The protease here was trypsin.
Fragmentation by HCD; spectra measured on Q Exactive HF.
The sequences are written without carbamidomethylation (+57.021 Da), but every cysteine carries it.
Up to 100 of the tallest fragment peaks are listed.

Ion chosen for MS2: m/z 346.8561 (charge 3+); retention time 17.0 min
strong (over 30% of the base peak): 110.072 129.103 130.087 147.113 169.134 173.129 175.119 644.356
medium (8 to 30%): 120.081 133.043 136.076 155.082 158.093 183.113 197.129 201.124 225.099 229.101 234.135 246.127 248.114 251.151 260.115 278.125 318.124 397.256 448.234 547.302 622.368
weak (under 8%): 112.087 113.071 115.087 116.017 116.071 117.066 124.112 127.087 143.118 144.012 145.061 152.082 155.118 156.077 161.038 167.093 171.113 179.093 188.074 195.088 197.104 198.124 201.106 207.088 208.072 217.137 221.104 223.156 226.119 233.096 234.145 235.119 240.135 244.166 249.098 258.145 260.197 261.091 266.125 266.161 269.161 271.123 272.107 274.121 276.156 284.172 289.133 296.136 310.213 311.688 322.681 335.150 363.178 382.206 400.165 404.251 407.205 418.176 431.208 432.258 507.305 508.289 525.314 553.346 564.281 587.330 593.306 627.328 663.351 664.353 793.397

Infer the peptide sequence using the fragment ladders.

The 3+ precursor ion, m/z 346.8561, has neutral mass 1037.546 Da.

Stepping through the y ions from the C-terminus, beginning from water plus a proton (19.018):
y1 175.119: +156.101 = R
y2 335.150: +160.031 = C(+57.02)
y3 448.234: +113.084 = L/I
y4 547.302: +99.068 = V
y5 644.356: +97.054 = P
Spacing between the final y ion and MH+: 394.20 = an unresolved gap

The b series goes from the N-terminus, and its starting value is a proton (1.007):
b2 171.113: +170.106 = a gap (could be A + V, or G + L/I, in either order)
b3 258.145: +87.032 = S

Across the two ladders, b 258.145 to the complement of y 644.356: 137.06 = H

Reading, N- to C-terminus: <gap 170.106>SHPVLCR (unresolved stretches are given as masses). Mass does not tell L from I, so L stands for either.

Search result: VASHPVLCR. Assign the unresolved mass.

Gap 170.106 -> VA (170.106)
The peptide's calculated mass is 1037.544 Da.

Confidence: very strong, 99%
Assigned peaks: 644.356: y5, 110.072: Imm-H, 175.119: y1, 133.043: Imm-C(cam), 278.125: internal-ASH-H2O, 547.302: y4, 448.234: y3, 318.124: y2-NH3, 158.093: y1-NH3, 143.118: a2, 431.208: y3-NH3, 296.136: internal-ASH, 258.145: b3, 171.113: b2, 627.328: y5-NH3, 335.150: y2, 240.135: b3-H2O, 310.213: internal-PVL, 322.681: y5 2+, 112.087: Imm-R-NH3
Probably mixed in: CLGSPQHLK (3+), giving 147.113: y1, 260.197: y2, 274.121: b2, 397.256: y3, 418.176: b4, 525.314: y4, 622.368: y5